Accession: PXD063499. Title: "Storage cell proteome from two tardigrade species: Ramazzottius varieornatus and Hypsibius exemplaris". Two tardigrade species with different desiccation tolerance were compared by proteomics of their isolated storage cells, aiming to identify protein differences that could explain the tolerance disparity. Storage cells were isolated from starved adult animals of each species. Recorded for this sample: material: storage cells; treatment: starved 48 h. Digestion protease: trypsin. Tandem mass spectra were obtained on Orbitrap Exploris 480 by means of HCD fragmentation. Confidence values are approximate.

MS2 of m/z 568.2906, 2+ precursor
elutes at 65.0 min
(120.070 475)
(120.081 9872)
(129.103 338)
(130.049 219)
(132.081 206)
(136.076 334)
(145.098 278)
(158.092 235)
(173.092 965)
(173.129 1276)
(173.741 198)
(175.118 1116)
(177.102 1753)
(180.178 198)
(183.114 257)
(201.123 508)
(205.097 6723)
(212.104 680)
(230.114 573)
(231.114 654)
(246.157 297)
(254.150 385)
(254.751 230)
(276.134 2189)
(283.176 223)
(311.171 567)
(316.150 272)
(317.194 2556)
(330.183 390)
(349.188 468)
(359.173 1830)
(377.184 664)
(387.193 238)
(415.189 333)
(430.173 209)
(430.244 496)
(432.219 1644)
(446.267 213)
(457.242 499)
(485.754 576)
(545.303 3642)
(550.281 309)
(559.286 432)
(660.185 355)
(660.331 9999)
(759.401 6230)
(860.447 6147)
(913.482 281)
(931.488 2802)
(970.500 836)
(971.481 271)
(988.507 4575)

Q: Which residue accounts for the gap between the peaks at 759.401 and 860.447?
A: Spacing 101.046 -> threonine (T), residue mass 101.048.

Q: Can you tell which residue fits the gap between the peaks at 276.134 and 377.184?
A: Measured gap 101.050 versus residue mass 101.048: a match to threonine (T).

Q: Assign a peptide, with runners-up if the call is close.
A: FGATVDLDAAR 99%

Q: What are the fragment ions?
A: [(660.331, "y(6)"), (120.081, "F immonium"), (205.097, "b(2)"), (759.401, "y(7)"), (860.447, "y(8)"), (988.507, "y(10)"), (545.303, "y(5)"), (931.488, "y(9)"), (317.194, "y(3)"), (276.134, "b(3)"), (359.173, "b(4)-H2O"), (177.102, "a(2)"), (432.219, "y(4)"), (173.129, "internal TV-CO"), (175.118, "y(1)"), (173.092, "internal AT"), (970.500, "y(10)-H2O"), (212.104, "internal GAT-H2O"), (377.184, "b(4)"), (485.754, "y(10)-H2O²⁺"), (230.114, "internal GAT"), (201.123, "internal TV"), (457.242, "y(9)-H2O²⁺"), (349.188, "a(4)"), (559.286, "prec-H2O²⁺"), (415.189, "y(4)-NH3"), (246.157, "y(2)"), (913.482, "y(9)-H2O"), (145.098, "internal AT-CO"), (316.150, "internal TVD"), (971.481, "y(10)-NH3"), (183.114, "internal TV-H2O"), (158.092, "y(1)-NH3")]

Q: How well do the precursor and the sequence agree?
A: Using the theoretical m/z of 568.2907, one obtains an error of -0.3 ppm.

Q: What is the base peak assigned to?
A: What appears at m/z 660.331 is y(6), namely the last 6 residues (DLDAAR), charge 1+.